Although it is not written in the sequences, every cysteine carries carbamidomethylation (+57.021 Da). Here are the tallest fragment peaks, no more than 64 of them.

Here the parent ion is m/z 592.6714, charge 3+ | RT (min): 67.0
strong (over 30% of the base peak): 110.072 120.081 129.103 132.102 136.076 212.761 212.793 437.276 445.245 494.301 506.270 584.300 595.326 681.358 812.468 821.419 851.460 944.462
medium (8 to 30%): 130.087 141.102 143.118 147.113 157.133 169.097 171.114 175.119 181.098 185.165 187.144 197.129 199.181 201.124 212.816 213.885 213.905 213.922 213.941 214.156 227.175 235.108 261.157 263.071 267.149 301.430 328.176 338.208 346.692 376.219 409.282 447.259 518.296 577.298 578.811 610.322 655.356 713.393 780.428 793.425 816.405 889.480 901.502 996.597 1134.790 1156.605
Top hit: KNVSLGNVLAVAYATQK
Assignment confidence: near certain
PTMs: none; Formula: C79H134N22O24; Theoretical neutral mass: 1774.9941 Da; Error: -1.0 ppm; Intensity explained: 25%; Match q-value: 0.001; From protein: Dipeptidyl peptidase 3 (dpp3, Q6DI20); Protein positions: 405-421; Organism: Danio rerio; Observed mass: 1774.992 Da; Termini: one end was not made by the enzyme; Order taken from the database: K1-N7, T15-Q16
Assigned peaks: 129.103 (y(1)-H2O) | 130.087 (y(1)-NH3) | 136.076 (Imm-Y) | 147.113 (y(1)) | 376.219 (y(3)) | 447.259 (y(4)) | 610.322 (y(5)) | 681.358 (y(6)) | 713.393 (b(7)) | 780.428 (y(7)) | 812.468 (b(8)) | 851.460 (y(8)) | 996.597 (b(10))

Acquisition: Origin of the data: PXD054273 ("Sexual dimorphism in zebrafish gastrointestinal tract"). Sampled organism(s): Danio rerio. Sample details: material: gastrointestinal tract. The peptides come from proteins digested with trypsin. Fragmentation by HCD; spectra measured on Q Exactive HF.